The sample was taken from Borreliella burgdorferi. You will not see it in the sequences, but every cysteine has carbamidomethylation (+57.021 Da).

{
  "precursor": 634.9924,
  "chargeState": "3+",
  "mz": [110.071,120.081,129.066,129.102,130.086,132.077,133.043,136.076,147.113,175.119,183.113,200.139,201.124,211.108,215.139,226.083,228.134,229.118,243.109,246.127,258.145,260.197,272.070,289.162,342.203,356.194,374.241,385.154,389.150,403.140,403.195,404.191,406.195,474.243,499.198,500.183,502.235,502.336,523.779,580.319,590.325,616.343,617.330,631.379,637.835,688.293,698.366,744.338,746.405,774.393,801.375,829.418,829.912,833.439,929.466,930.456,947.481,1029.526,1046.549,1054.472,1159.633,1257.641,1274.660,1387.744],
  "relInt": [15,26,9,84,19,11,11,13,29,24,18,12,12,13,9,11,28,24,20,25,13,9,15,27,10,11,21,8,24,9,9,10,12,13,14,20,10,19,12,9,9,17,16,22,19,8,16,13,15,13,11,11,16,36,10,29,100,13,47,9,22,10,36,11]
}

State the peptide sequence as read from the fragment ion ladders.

The precursor ion at m/z 634.9924 carries charge 3+, so its neutral mass is 1901.955 Da.

Stepping through the y ions from the C-terminus, beginning from water plus a proton (19.018):
y1 147.113: +128.095 = K
y2 260.197: +113.084 = L/I
y3 374.241: +114.044 = N
y4 502.336: +128.095 = K
y5 631.379: +129.043 = E
y6 746.405: +115.026 = D
y7 833.439: +87.034 = S
y8 947.481: +114.042 = N
y9 1046.549: +99.068 = V
y10 1159.633: +113.084 = L/I
y11 1274.660: +115.027 = D
y12 1387.744: +113.084 = L/I
Difference between MH+ and the last y ion: 515.22 = an unread stretch

b fragments, read from the N-terminus, starting with one proton (1.007):
b2 228.134: +227.127 = a gap, perhaps A + R, or L/I + N, or Q + V
b3 356.194: +128.060 = Q
b? 744.338: +388.144 = an unread stretch

Given the precursor mass, the b ion at 356.194 and the y ion at 1387.744 break bonds that are 160.03 apart: C(+57.02)

Result: {227.127}QCLDLVNSDEKNLK, incomplete where a mass is shown. Each L may be isoleucine.

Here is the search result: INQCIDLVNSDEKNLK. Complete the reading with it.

The gap of 227.127 is IN, calculated 227.127.
The peptide's calculated mass is 1901.952 Da.

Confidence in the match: 99%
Identified fragments:
y1-H2O 129.102
y1-NH3 130.086
imm. C(cam) 133.043
y1 147.113
a2 200.139
internal ID-CO 201.124
b2-NH3 211.108
b2 228.134
internal ID 229.118
internal NQ 243.109
internal EK 258.145
y2 260.197
internal IDL 342.203
b3 356.194
y3 374.241
internal CID 389.150
internal NQC 403.140
y8++ 474.243
b4-NH3 499.198
internal CIDL 502.235
y4 502.336
y9++ 523.779
y10++ 580.319
y5 631.379
y11++ 637.835
b6 744.338
y6 746.405
y13++ 774.393
y14-H2O++ 829.418
y14-NH3++ 829.912
y7 833.439
y8-H2O 929.466
y8-NH3 930.456
y8 947.481
y9-NH3 1029.526
y9 1046.549
y10 1159.633
y11-NH3 1257.641
y11 1274.660
y12 1387.744